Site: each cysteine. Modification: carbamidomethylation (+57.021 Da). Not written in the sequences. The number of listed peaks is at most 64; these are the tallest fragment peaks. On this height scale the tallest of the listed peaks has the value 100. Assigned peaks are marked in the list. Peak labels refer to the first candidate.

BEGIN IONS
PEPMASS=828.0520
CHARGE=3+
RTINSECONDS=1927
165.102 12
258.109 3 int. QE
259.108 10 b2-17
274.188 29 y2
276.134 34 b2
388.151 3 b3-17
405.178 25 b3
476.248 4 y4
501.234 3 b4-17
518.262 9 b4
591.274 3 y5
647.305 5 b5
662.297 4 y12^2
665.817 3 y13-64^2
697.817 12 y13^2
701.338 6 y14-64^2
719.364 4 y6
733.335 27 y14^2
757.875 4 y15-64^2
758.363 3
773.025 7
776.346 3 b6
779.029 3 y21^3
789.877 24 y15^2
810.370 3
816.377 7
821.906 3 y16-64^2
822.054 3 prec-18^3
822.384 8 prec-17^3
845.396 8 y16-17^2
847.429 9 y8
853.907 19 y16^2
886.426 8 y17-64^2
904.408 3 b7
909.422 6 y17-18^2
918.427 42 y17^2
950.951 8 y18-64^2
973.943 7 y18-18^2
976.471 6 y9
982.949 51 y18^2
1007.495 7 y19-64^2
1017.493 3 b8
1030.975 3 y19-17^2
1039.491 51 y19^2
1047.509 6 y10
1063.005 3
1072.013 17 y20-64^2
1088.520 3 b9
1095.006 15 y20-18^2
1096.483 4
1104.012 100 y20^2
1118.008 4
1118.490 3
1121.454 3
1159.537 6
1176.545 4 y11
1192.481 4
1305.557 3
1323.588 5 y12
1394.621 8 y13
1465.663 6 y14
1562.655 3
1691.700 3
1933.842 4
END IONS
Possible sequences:
* FQELEEQLAAM(+15.99)EAEGAKDSDVR, probability 99%
Elemental formula: C103H164N28O41S
Cleavages seen: 18 of 21
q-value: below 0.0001
Protein: DNA-directed RNA polymerase subunit beta' (rpoC, A0A0D8FX28)
Residues: 181-202
Precursor neutral mass: 2481.134 Da
Stretches of unproven order: G15-A16, S19-D20, V21-R22

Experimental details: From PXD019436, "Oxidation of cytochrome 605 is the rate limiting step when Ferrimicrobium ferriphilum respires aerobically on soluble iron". Species: Ferrimicrobium acidiphilum DSM 19497. enzyme=trypsin. MS/MS on Orbitrap Fusion, fragmentation by HCD.